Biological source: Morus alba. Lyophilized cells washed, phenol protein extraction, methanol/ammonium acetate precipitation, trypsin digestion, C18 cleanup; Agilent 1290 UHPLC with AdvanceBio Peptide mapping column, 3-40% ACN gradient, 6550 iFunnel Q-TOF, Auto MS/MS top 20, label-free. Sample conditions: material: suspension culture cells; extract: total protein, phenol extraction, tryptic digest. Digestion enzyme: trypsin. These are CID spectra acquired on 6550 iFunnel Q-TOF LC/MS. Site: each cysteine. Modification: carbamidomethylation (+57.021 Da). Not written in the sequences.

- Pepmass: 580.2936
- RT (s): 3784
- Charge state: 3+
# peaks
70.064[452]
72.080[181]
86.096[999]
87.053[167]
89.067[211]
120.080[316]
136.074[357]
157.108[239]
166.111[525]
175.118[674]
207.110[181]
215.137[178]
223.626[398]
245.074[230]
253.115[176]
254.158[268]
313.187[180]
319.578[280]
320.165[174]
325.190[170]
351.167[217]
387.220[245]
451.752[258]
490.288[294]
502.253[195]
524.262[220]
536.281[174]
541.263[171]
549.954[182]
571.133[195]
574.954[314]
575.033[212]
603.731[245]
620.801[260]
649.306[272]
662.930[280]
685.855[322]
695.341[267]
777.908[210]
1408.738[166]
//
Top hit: RPPGYAFLEFDDRR
Conf.: probable, 90%
Next best: -
PTMs: none
Formula: C79H115N23O22
Precursor error: +0.2 ppm
Explained intensity: 41%
Cleavages seen: 5 of 13
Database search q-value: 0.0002
Source protein: Serine/arginine-rich splicing factor 7 (L484_027802, W9RD44)
Measured neutral mass: 1737.859 Da
Annotation:
175.118,y1
166.111,y2(2+)
223.626,y3(2+)
254.158,b2
451.752,b8(2+)
157.108,y1-H2O
70.064,immonium P
86.096,immonium L/I
120.080,immonium F
136.074,immonium Y